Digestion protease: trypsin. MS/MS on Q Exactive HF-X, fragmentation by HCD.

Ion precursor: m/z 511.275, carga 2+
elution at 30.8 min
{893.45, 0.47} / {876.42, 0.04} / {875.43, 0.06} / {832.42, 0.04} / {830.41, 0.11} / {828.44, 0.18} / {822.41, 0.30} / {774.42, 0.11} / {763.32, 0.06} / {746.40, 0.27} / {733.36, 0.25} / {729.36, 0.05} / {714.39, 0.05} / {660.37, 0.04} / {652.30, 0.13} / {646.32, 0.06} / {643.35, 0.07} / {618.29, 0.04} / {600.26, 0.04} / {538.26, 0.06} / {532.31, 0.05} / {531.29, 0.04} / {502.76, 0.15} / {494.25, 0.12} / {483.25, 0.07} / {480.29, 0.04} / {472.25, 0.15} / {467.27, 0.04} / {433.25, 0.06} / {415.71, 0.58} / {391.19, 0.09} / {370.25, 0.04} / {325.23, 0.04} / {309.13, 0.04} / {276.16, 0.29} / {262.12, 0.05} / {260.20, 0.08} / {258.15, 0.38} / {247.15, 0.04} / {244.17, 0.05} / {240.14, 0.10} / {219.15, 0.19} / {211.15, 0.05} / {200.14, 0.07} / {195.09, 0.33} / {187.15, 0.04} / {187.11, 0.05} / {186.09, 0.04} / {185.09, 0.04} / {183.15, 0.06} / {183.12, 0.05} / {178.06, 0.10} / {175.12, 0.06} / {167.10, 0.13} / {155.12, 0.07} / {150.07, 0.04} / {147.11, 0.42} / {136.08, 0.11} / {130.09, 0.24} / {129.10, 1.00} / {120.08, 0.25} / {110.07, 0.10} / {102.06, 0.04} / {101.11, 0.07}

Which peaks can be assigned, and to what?
- 147.11: y1 +K
- 276.16: y2 +E
- 391.19: y3 +D
- 538.26: y4 +F
- 652.30: y5 +N
- 822.41: y7 +GI
- 893.45: y8 +A
- 200.14: b2 +KA
- 370.25: b4 +GI
- 746.40: b7 +NFD
- 875.43: b8 +E
- 129.10: y1-H2O
- 130.09: y1-NH3
- 258.15: y2-H2O
- 876.42: y8-NH3
- 183.12: b2-NH3
- 240.14: b3-NH3
- 467.27: b5-NH3
- 729.36: b7-NH3
- 101.11: a1
- 502.76: parent-NH3(2+)
- 262.12: internal NF
- 102.06: immonium E
- 120.08: immonium F

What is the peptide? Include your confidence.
{"KAGINFDEK": 0.99}
Further peaks fit a co-eluting peptide: VFNQVTNAK/2 at m/z 510.78, with b2 247.15, y4 433.25, y5 532.31, y6 660.37, y7 774.42